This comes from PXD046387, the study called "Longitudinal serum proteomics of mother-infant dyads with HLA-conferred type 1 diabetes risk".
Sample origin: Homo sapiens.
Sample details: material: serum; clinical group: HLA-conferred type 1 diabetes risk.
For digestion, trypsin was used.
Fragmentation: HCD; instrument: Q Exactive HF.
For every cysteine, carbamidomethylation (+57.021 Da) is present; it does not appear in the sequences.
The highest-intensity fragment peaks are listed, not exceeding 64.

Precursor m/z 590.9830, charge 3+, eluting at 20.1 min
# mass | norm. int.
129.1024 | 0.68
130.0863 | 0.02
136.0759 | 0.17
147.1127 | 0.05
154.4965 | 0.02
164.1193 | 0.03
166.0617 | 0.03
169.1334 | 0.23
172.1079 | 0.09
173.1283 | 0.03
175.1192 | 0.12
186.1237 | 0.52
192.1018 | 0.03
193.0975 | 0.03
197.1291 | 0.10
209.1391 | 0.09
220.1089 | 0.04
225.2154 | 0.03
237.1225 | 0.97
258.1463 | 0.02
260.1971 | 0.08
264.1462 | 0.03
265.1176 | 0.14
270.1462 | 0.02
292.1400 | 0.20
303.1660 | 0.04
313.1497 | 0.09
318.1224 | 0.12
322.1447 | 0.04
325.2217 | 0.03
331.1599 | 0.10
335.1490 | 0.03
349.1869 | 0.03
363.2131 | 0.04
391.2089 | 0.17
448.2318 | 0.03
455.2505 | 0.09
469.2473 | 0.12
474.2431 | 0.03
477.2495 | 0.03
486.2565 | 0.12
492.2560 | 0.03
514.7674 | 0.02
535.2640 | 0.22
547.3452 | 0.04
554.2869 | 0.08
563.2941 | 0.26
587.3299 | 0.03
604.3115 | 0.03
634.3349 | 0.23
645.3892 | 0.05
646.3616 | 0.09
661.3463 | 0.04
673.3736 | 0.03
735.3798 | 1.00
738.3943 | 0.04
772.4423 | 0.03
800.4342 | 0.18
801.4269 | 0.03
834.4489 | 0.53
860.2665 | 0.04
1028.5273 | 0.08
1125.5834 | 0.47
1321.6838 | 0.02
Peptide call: TYGKPVPGHVTVSICR (99%)
Chemical formula: C78H127N23O22S
Intensity explained: 74%
Protein match: Alpha-2-macroglobulin (A2M, P01023)
Organism: Homo sapiens
Residues the ladder does not order: T1-Y2, G3-V6
What each peak is:
mz,ion
136.0759,imm Y
169.1334,internal PV-CO
175.1192,y1
186.1237,internal GK
197.1291,internal PV
237.1225,a2
265.1176,b2
292.1400,internal PGH
318.1224,y2-NH3
325.2217,internal KPV
335.1490,y2
349.1869,internal YGK
391.2089,internal VPGH
448.2318,y3
469.2473,b9²⁺
477.2495,y8-H2O²⁺
486.2565,y8²⁺
492.2560,internal PGHVT
514.7674,y9²⁺
535.2640,y4
554.2869,y10-H2O²⁺
563.2941,y10²⁺
587.3299,internal PVPGHV
604.3115,y11-NH3²⁺
634.3349,y5
735.3798,y6
800.4342,b8
834.4489,y7
1028.5273,y9
1125.5834,y10